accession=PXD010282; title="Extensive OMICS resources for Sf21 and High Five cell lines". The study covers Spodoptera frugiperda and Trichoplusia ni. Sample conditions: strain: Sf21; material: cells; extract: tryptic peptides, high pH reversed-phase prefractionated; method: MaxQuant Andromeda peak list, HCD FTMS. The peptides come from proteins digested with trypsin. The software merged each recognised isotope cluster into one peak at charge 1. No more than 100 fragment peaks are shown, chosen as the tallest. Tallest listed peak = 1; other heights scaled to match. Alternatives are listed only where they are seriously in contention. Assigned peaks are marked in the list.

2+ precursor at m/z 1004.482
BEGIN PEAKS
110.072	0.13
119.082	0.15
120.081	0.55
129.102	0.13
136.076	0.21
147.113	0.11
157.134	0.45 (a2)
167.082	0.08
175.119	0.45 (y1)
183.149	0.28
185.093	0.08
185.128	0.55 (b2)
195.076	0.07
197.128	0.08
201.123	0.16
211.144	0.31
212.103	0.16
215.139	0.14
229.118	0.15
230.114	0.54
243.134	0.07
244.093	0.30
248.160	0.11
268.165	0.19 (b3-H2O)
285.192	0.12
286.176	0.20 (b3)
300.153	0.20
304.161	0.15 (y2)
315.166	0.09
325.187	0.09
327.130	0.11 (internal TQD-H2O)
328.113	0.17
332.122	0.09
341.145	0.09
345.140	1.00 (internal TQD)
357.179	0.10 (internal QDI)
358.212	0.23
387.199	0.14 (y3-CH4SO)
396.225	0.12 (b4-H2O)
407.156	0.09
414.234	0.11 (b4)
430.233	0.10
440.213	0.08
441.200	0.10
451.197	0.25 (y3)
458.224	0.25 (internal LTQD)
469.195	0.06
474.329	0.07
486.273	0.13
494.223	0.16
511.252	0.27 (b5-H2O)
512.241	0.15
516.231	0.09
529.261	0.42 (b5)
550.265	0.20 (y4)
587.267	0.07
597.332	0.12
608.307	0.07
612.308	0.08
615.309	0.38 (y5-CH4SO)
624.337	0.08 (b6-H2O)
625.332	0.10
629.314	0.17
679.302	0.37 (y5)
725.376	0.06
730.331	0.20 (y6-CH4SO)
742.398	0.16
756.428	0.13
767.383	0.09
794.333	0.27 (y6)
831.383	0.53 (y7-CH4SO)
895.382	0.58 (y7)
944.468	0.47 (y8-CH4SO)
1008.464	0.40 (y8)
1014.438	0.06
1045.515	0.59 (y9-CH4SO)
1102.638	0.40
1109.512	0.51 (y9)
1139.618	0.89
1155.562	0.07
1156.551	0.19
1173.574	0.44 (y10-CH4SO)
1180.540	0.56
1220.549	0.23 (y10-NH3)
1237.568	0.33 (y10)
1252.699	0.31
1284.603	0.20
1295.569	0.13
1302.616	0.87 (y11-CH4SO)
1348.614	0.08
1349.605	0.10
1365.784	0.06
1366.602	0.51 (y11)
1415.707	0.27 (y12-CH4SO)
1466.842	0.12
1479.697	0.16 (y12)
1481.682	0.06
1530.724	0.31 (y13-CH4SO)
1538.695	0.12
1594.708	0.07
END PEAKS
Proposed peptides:
1) ALTQDIEQTLTDEVM(ox)ER, 0.99
PTMs: oxidation on M15 | Elemental formula: C82H138N22O34S | Calculated mass: 2006.9467 Da | Share of listed intensity explained: 55% | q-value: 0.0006 | From protein: Integrator complex subunit 5 isoform X1 (LOC118262053, A0A9R0CTY4) | Species: Spodoptera frugiperda